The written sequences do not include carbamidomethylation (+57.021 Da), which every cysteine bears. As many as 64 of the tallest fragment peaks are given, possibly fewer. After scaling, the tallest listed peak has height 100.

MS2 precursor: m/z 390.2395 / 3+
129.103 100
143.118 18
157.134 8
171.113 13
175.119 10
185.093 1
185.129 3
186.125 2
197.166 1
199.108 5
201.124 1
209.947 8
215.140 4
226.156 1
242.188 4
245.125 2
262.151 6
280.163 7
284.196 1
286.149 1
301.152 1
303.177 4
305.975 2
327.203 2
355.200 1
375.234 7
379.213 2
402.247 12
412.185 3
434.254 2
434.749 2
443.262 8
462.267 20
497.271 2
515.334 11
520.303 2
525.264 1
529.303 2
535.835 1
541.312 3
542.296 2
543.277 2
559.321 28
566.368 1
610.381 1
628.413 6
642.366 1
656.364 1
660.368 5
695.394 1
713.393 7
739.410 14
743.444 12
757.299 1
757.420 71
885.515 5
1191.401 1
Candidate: VAIKPTPSISR
Estimated probability: 99%
Elemental formula: C52H93N15O15
Theoretical neutral mass: 1167.6976 Da
Explained intensity: 57%
Backbone bonds with an ion: 9 of 10
From protein: Chorismate synthase (aroC, Q187E5)
Location: 301-311
Residues whose order the peaks leave open: V1-A2
Fragment annotation:
a2	143.118
internal AI-CO	157.134
b2	171.113
y1	175.119
internal PS	185.093
internal AI	185.129
internal PT	199.108
internal SI	201.124
internal KP	226.156
internal IK	242.188
y2-NH3	245.125
y2	262.151
y5++	280.163
b3	284.196
internal KPT	327.203
y3	375.234
y7++	379.213
y8-H2O++	434.254
y8-NH3++	434.749
y8++	443.262
y4	462.267
y5-H2O	541.312
y5-NH3	542.296
y5	559.321
y6	660.368
y7-H2O	739.410
y7	757.420
y8	885.515
Probable co-eluting peptide: IEGKDIIVQR/3 at m/z 390.90, with y2 303.177, y3 402.247, y4 515.334, b5 543.277, y5 628.413, b6 656.364, y6 743.444

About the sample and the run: Species of origin: Clostridioides difficile 630. Conditions of this sample: strain: 630; material: spores; extract: total spore proteins, urea 8 M. Protein cleavage by trypsin. Instrument and fragmentation method: Q Exactive HF, HCD.